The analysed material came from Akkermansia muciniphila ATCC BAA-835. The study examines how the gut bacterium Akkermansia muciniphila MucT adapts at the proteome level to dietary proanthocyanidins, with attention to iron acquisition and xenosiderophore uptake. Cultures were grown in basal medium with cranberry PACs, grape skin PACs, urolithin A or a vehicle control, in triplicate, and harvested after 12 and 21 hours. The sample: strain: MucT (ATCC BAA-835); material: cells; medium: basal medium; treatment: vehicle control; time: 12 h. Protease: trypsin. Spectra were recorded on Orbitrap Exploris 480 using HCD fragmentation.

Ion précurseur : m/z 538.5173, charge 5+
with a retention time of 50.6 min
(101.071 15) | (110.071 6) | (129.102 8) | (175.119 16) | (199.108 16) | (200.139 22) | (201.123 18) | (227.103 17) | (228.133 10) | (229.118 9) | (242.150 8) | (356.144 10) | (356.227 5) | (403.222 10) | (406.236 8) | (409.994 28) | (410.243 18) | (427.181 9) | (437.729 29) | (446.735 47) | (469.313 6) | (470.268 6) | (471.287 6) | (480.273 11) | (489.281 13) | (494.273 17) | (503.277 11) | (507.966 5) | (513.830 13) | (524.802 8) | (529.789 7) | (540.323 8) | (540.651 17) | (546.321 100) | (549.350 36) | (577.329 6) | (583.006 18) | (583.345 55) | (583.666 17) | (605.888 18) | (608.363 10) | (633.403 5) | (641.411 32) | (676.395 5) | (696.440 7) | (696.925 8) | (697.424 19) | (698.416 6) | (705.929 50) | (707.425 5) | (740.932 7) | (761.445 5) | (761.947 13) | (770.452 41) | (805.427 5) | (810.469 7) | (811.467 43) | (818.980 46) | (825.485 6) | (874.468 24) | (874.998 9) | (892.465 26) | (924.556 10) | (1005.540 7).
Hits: {"NIKNLLDLQPEEAIAAILRLERR": "very high, 99%"}
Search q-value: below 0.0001
Protein match: DNA topoisomerase (ATP-hydrolyzing) (Amuc_1286, B2URM6)
Location: 610-632
Observed mass: 2687.550 Da
Stretches of unproven order: N1-I2, A16-R22
Identified fragments: y(14)(3+) at 546.321; y(12)(2+) at 705.929; y(14)(2+) at 818.980; b(7) at 811.467; y(13)(2+) at 770.452; y(9)(2+) at 549.350; y(11)(2+) at 641.411; a(2) at 200.139; y(12)-NH3(2+) at 697.424; y(10)(2+) at 605.888; LD-CO internal at 201.123; PE internal at 227.103; PE-CO internal at 199.108; y(1) at 175.119; imm(Q) at 101.071; y(8)(2+) at 513.830; y(13)-NH3(2+) at 761.947; PEE internal at 356.144; b(2) at 228.133; b(8) at 924.556; LD internal at 229.118; PEEA internal at 427.181; b(7)(2+) at 406.236; LQ internal at 242.150; y(12)-H2O(2+) at 696.925; b(6) at 696.440; y(14)-NH3(2+) at 810.469; b(4) at 470.268; y(7)-H2O(2+) at 469.313; y(13)-H2O(2+) at 761.445; b(3) at 356.227